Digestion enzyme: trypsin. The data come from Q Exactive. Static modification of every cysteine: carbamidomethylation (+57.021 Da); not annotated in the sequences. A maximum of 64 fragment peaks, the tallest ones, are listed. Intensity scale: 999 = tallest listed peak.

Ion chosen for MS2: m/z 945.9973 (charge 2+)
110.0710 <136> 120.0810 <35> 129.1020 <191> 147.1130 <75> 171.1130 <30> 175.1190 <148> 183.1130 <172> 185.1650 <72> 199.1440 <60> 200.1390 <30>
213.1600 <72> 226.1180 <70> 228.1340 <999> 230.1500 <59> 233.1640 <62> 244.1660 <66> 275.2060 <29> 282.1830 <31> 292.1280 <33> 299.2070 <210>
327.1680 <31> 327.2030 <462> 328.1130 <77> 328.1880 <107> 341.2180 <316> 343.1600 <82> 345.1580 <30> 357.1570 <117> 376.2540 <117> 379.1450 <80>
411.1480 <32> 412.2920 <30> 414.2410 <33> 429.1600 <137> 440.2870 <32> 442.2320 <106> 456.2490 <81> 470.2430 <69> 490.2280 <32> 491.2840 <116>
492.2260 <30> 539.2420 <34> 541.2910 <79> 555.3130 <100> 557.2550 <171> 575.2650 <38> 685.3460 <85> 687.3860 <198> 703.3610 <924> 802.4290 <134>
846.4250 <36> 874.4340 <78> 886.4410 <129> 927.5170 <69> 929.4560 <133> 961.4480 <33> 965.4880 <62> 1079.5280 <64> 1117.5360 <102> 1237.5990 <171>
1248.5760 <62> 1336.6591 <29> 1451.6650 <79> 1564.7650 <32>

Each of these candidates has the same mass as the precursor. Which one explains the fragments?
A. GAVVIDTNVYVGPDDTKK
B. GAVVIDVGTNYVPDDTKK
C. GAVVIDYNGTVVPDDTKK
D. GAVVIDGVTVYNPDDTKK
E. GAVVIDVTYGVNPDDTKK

Candidate B.

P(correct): 99%
Ion assignments:
m/z 129.1020: y1-H2O+
m/z 147.1130: y1+
m/z 171.1130: int(AV)
m/z 185.1650: int(VI-CO)
m/z 199.1440: int(VV)
m/z 200.1390: a3+
m/z 213.1600: int(VI)
m/z 228.1340: b3+
m/z 230.1500: int(TK)
m/z 275.2060: y2+
m/z 299.2070: a4+
m/z 327.2030: b4+
m/z 328.1130: int(PDD)
m/z 328.1880: int(VID)
m/z 376.2540: y3+
m/z 412.2920: a5+
m/z 429.1600: int(PDDT)
m/z 440.2870: b5+
m/z 491.2840: y4+
m/z 555.3130: b6+
m/z 557.2550: int(PDDTK)
m/z 685.3460: y6-H2O+
m/z 703.3610: y6+
m/z 802.4290: y7+
m/z 965.4880: y8+
m/z 1079.5280: y9+
m/z 1237.5990: y11+
m/z 1336.6591: y12+
m/z 1564.7650: y14+